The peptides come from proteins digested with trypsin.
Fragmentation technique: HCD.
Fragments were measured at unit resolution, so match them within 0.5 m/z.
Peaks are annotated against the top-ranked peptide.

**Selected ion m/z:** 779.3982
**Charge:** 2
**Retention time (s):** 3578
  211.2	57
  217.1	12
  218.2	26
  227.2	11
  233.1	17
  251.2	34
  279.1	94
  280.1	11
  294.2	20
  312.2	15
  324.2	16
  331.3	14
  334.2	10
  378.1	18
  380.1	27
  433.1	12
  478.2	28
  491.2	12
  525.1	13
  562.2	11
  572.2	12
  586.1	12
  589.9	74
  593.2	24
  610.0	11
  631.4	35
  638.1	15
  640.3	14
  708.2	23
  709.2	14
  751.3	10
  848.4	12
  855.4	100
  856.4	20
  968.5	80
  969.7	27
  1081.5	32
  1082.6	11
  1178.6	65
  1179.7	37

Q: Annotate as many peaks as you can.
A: 218.2 = y2, 331.3 = y3, 478.2 = y4, 593.2 = y5, 708.2 = y6, 855.4 = y7, 968.5 = y8, 1081.5 = y9, 1178.6 = y10, 589.9 = y10++, 640.3 = y11++, 279.1 = b2, 380.1 = b3, 631.4 = y11-H2O++, 572.2 = b5-H2O, 251.2 = a2, 562.2 = a5, 856.4 = y7 M+1, 969.7 = y8 M+1, 1082.6 = y9 M+1, 1179.7 = y10 M+1

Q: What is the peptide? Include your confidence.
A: YDTPLIFDDFIAK
Match probability: 0.99
Also possible: none in contention